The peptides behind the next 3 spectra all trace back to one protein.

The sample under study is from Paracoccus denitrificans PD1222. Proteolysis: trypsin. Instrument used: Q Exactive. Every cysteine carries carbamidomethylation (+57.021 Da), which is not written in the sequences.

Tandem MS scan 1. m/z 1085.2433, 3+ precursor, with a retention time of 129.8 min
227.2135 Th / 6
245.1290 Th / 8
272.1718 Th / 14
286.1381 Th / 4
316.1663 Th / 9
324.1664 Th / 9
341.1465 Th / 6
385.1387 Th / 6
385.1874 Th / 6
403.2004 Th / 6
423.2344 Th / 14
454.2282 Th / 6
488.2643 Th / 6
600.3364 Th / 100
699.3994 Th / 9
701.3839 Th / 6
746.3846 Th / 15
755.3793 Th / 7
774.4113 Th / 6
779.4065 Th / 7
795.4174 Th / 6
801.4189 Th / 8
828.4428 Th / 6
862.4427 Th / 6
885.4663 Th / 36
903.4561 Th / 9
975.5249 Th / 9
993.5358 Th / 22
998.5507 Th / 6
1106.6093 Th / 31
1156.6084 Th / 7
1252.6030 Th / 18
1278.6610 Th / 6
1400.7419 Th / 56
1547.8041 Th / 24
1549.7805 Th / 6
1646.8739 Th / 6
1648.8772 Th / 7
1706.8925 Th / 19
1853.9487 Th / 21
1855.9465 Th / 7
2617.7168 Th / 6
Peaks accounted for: 600.34 is y5, 699.40 is y6, 828.44 is y7, 885.47 is y8, 998.55 is y9, 1156.61 is y11, 1400.74 is y13, 1547.80 is y14, 774.41 is y14²⁺, 1646.87 is y15, 324.17 is b3, 423.23 is b4, 779.41 is b8, 993.54 is b10, 1106.61 is b11, 1278.66 is b13, 1706.89 is b17, 1853.95 is b18, 862.44 is b9-H2O, 975.52 is b10-H2O, 488.26 is b10-H2O²⁺, 795.42 is b16-H2O²⁺, 245.13 is int FP, 286.14 is int IGD, 316.17 is int PFA, 341.15 is int PQD, 454.23 is int EVPQ
Best match: SHVVVAGETLIGDETVVFPFASLGEVPQDLK
Match confidence: 0.99

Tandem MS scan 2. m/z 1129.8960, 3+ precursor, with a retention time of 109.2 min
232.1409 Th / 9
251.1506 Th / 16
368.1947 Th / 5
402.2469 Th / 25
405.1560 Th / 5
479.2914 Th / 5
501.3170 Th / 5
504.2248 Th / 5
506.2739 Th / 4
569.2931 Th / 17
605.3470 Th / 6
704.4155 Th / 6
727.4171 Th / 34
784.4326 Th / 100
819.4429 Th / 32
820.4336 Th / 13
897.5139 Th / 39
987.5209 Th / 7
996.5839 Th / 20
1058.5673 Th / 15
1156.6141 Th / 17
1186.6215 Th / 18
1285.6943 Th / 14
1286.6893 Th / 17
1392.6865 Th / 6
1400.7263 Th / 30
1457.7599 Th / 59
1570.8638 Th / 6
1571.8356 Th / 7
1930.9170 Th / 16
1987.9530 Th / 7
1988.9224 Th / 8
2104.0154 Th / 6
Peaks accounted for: 232.14 is y2, 402.25 is y4, 501.32 is y5, 727.42 is y7, 784.43 is y8, 897.51 is y9, 996.58 is y10, 1156.61 is y11, 1400.73 is y13, 1457.76 is y14, 1570.86 is y15, 251.15 is b2, 506.27 is b5, 605.35 is b6, 704.42 is b7, 819.44 is b8, 987.52 is b10, 1058.57 is b11, 1186.62 is b12, 1285.69 is b13, 1930.92 is b19, 1987.95 is b20, 368.19 is int PAAQ, 504.22 is int PFCV, 569.29 is int PSAVVD, 1286.69 is b13 M+1
Best match: IHPSAVVDPAAQVGEGCEIGPFCVIGPEVGLGR
Match confidence: 0.99

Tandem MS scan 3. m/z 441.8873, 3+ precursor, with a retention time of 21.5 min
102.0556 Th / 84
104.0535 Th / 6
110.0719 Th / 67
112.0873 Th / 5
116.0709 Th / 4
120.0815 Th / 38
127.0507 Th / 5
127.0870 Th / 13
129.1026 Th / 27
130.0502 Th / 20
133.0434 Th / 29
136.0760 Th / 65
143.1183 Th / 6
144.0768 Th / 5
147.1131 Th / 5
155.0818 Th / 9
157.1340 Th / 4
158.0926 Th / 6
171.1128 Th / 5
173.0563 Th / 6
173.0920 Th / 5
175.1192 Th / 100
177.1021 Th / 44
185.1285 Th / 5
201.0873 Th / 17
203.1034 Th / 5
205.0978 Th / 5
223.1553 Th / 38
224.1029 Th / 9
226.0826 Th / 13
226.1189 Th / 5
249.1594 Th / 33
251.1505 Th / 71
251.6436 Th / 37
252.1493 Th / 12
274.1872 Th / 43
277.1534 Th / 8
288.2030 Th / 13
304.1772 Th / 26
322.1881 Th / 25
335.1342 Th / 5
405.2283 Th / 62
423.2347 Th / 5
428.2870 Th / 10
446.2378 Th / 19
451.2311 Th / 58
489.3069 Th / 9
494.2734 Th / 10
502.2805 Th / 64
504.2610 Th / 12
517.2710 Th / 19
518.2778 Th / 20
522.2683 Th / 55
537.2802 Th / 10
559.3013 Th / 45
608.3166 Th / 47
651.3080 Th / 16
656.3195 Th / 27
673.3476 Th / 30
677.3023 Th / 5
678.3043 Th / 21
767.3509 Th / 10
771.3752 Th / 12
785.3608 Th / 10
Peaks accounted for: 175.12 is y1, 274.19 is y2, 405.23 is y3, 502.28 is y4, 251.64 is y4²⁺, 559.30 is y5, 673.35 is y6, 251.15 is b2, 322.19 is b3, 451.23 is b4, 226.12 is b4²⁺, 522.27 is b5, 651.31 is b6, 158.09 is y1-NH3, 656.32 is y6-NH3, 785.36 is y7-NH3, 304.18 is b3-H2O, 504.26 is b5-H2O, 223.16 is a2, 423.23 is a4, 494.27 is a5, 127.09 is int GP-CO, 155.08 is int GP, 157.13 is int LA-CO, 173.09 is int AE-CO, 185.13 is int LA, 201.09 is int AE, 102.06 is Imm-E, 104.05 is Imm-M, 110.07 is Imm-H, 112.09 is Imm-R-NH3
Best match: HLAEAENGPMVR
Match confidence: 0.99

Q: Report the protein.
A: Acyl-[acyl-carrier-protein]--UDP-N-acetylglucosamine O-acyltransferase (lpxA, A1B8X9).

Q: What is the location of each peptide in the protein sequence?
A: IHPSAVVDPAAQVGEGCEIGPFCVIGPEVGLGR (6-38), SHVVVAGETLIGDETVVFPFASLGEVPQDLK (44-74), HLAEAENGPMVR (231-242).

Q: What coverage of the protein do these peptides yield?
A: 76 of 261 residues covered (29%).